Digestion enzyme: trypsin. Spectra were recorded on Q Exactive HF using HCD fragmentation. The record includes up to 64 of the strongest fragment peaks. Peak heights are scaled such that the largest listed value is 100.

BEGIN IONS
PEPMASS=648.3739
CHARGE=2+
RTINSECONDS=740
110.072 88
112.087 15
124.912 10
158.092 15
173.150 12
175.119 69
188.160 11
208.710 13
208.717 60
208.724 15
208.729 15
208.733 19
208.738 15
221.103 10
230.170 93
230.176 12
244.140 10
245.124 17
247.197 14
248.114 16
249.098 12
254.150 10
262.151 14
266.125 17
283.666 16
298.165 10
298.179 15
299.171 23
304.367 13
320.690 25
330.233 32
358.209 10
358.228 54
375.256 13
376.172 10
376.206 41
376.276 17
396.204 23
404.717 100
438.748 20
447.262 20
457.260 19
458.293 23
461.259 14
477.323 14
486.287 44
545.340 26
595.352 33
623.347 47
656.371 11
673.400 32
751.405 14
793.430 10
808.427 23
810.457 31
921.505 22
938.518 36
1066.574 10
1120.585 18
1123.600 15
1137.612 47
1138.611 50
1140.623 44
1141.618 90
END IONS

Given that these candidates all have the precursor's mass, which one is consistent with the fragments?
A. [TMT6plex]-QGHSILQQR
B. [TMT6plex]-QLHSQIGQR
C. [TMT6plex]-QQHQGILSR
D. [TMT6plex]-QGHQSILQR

C

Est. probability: 99%
Peak labels: [(175.119, "y(1)"), (262.151, "y(2)"), (545.340, "y(5)"), (673.400, "y(6)"), (810.457, "y(7)"), (938.518, "y(8)"), (358.228, "b(1)"), (486.287, "b(2)"), (623.347, "b(3)"), (751.405, "b(4)"), (376.206, "b(4) 2+"), (808.427, "b(5)"), (404.717, "b(5) 2+"), (921.505, "b(6)"), (461.259, "b(6) 2+"), (158.092, "y(1)-NH3"), (244.140, "y(2)-H2O"), (245.124, "y(2)-NH3"), (358.209, "y(3)-NH3"), (656.371, "y(6)-NH3"), (793.430, "y(7)-NH3"), (396.204, "b(5)-NH3 2+"), (330.233, "a(1)"), (458.293, "a(2)"), (595.352, "a(3)"), (266.125, "internal QH"), (299.171, "internal QGI"), (110.072, "immonium H"), (112.087, "immonium R-NH3"), (230.170, "whole tag")]